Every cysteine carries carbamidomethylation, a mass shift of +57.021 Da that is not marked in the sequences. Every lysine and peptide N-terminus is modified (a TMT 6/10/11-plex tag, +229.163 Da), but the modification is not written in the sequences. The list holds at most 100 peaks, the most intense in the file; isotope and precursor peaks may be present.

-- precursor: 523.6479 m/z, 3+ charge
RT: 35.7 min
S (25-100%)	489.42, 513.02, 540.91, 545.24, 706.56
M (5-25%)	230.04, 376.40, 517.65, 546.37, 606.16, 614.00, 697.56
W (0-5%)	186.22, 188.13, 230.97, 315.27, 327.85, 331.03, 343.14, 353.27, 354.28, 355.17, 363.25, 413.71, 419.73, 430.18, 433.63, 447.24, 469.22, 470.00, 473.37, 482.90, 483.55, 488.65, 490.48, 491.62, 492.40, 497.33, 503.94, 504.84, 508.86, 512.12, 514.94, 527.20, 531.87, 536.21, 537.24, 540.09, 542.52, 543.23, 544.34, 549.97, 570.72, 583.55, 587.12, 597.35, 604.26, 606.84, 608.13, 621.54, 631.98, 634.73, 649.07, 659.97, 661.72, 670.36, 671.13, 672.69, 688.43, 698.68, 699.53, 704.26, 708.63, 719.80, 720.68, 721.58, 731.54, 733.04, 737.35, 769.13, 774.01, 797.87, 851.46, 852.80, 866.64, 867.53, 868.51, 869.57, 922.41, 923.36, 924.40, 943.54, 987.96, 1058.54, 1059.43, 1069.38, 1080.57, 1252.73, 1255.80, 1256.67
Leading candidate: ISDSVLVDIK and a sodium ion in place of a proton (+21.982 Da), position not fixed by the fragments (highly likely)
Protein: T-complex protein 1 subunit epsilon (CCT5, P48643) | Position in protein: 151-160 | Organism: Homo sapiens | Measured neutral mass: 1567.922 Da
Fragment ions:
376.40 → y1
419.73 → y5(2+)
469.22 → y6(2+)
489.42 → y2
490.48 → y2 13C
513.02 → y7(2+)
540.91 → b8(2+)
545.24 → b3
546.37 → b3 13C
597.35 → b9(2+)
614.00 → y9(2+)

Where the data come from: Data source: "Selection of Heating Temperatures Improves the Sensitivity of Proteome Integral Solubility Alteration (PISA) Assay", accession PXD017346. The sample is from Homo sapiens. Lysates reduced (TCEP), alkylated (iodoacetamide), SP3 on-bead Lys-C/trypsin digestion, TMT labelling, pooling, high-pH reversed-phase fractionation into 24 fractions; LC-MS/MS with FAIMS on Orbitrap Fusion. Experimental condition: material: cell line lysate. The proteins underwent trypsin digestion. Fragmentation: CID; instrument: Orbitrap Fusion. MS2 resolution: low (0.5 m/z tolerance).